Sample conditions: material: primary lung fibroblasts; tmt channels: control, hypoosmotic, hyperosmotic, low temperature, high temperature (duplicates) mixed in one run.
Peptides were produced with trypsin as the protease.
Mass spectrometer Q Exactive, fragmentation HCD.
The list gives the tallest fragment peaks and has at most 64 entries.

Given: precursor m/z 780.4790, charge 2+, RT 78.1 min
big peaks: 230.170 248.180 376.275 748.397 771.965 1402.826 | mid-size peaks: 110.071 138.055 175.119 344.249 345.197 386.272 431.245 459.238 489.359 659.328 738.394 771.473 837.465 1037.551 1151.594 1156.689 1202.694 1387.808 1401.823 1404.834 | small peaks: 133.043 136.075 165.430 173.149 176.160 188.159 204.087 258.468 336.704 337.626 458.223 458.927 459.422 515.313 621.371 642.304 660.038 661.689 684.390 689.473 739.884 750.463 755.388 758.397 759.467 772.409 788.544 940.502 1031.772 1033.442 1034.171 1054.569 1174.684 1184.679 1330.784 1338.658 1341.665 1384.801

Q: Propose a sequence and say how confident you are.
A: [+229.1629]-REQEVSILK[+229.1629]
Estimated confidence: good, 95%

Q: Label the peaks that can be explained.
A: 376.275 y1, 489.359 y2, 689.473 y4, 788.544 y5, 1174.684 y8, 386.272 b1, 515.313 b2, 772.409 b4, 1184.679 b8, 755.388 b4-NH3, 940.502 b6-H2O, 1054.569 b7-NH3, 1156.689 a8, 771.473 p-H2O^2, 771.965 p-NH3^2, 230.170 cleaved tag

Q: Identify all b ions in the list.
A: b1, b2, b4 and b8.

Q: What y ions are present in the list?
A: y1, y2, y4, y5 and y8.